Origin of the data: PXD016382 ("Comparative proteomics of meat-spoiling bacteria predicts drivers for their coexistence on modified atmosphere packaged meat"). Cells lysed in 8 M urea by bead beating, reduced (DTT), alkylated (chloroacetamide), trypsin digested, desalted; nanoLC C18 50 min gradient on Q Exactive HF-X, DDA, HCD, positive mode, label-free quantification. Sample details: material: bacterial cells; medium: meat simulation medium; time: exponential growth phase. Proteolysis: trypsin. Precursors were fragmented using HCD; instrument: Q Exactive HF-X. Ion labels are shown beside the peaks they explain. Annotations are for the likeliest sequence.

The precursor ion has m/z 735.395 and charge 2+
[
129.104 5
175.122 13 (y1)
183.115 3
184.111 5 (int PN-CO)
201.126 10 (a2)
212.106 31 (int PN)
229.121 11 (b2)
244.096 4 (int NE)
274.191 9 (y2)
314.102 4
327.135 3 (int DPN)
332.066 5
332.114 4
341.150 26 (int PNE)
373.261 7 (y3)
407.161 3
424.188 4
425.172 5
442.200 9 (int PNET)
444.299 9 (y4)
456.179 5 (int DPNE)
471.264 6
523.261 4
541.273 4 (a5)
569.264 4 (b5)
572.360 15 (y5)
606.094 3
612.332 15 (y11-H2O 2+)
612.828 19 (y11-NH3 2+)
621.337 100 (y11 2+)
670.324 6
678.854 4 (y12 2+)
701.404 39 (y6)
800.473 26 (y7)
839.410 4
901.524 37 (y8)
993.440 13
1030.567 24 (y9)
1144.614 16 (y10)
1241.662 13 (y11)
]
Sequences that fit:
1. IDPNETVEQAVVR - 99%
Chemical formula: C62H104N18O23
Explained intensity: 87%
Bonds covered: 12 of 12
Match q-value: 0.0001
From protein: NUDIX domain-containing protein (CNY62_11455, A0A1D2KHC3)
Location: 56-68